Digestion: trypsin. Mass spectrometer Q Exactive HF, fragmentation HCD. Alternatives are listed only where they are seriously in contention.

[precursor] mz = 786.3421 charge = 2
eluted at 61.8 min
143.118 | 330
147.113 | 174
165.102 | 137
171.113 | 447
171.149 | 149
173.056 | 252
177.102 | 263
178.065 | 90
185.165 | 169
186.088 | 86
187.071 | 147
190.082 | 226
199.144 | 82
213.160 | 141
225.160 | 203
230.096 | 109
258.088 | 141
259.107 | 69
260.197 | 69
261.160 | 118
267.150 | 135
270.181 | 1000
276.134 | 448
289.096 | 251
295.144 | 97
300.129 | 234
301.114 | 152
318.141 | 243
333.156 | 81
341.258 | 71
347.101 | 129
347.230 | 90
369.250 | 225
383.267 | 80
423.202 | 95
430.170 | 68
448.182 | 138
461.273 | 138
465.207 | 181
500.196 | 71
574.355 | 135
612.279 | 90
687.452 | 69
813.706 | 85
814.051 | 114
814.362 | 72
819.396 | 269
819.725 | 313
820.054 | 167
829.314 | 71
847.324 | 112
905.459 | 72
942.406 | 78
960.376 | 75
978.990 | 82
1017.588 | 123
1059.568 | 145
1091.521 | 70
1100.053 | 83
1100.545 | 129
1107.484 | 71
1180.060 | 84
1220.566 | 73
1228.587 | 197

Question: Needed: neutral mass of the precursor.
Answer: Result 1570.670 Da; calc: (m/z − 1.00728) × 2.

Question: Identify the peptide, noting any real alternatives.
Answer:
#1 GEC(cam)QSEGVLFFQGN: high, 99%

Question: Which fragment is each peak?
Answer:
* 173.056 = y2-NH3
* 318.141 = y3
* 300.129 = y3-H2O
* 190.082 = y2
* 465.207 = y4
* 301.114 = y3-NH3
* 187.071 = b2
* 448.182 = y4-NH3
* 347.101 = b3
* 847.324 = b8
* 612.279 = y5
* 942.406 = b9-H2O
* 1107.484 = b10
* 829.314 = b8-H2O

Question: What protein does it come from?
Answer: Hemopexin (Hpx, Q91X72), residues 151 to 164 (not unique: other genes encoding it, 1).